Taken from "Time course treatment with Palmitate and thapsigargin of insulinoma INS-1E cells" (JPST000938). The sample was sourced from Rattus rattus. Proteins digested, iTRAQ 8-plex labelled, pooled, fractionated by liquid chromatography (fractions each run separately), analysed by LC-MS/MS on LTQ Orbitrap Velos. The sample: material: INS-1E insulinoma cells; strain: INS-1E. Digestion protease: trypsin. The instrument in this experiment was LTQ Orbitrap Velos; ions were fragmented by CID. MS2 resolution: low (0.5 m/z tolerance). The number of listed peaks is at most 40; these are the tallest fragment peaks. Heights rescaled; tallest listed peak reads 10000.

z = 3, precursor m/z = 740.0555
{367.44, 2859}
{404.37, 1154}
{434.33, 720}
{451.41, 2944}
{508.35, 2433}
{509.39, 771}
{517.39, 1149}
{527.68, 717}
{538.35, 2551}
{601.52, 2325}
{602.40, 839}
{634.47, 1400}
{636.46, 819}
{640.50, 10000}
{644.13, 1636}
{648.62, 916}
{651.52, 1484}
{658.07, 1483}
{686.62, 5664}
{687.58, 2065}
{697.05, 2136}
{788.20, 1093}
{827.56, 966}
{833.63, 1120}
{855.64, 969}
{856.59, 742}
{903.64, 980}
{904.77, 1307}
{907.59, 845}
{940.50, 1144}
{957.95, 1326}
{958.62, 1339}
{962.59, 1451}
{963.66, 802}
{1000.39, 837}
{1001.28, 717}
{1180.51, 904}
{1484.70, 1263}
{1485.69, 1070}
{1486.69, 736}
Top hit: (+304.21)-M(+15.99)GVTC(+57.02)VSQMPVAEGK(+304.21)
How sure: toss-up
Next best: (+304.21)-MGVTC(+57.02)VSQM(+15.99)PVAEGK(+304.21), toss-up
The doubt is over which residue is modified.
Protein: Mediator of RNA polymerase II transcription subunit 20 (Med20, Q5XIE9) | Residues: 1-15
Interpreted peaks, taking the likeliest candidate: 404.37 [y5^2], 434.33 [y1-NH3], 451.41 [y1], 508.35 [y2], 658.07 [b9^2], 855.64 [y13^2], 904.77 [y6], 940.50 [a6]